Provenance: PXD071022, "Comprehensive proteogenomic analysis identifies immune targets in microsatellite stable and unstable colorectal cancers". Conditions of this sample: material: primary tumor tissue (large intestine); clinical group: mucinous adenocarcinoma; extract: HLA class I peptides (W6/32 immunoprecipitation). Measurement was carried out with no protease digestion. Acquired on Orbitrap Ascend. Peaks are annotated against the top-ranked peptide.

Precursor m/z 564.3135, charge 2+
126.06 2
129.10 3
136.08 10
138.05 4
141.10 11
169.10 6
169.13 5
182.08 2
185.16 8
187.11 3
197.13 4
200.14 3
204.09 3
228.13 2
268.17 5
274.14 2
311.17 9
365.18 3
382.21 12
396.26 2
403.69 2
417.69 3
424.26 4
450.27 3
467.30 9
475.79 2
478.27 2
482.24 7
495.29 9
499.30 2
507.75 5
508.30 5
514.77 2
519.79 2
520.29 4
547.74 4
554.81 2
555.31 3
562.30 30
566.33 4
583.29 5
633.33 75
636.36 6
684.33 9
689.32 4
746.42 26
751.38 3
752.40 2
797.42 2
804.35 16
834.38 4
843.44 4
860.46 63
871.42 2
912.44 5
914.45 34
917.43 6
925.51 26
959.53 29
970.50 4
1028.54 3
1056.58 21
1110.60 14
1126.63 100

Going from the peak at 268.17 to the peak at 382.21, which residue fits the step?
The observed gap, 114.04, agrees with the residue mass of asparagine (N), 114.04.

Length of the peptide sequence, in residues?
It contains 12 residues.

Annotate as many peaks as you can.
y_6	562.30
y_7 +A	633.33
y_8 +I	746.42
y_9 +N	860.46
y_10 +V	959.53
y_11 +P	1056.58
b_2 +AP	169.10
b_3 +V	268.17
b_4 +N	382.21
b_5 +I	495.29
b_6 +A	566.33
b_11^2	519.79
y_9-NH3	843.44
b_4-NH3	365.18
b_5-NH3	478.27
a_2	141.10
a_5	467.30
int(PV-CO)	169.13
int(PV)	197.13
int(NI-CO)	200.14
int(NI)	228.13
int(PVN)	311.17
int(PVNI)	424.26

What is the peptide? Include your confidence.
#1 APVNIAGSRTAA (very strong, 99%)
Likely co-fragmented peptide: VLYDQPRHV/2 at m/z 563.81, with y_4 508.30, y_5 636.36, y_6 751.38, y_7 914.45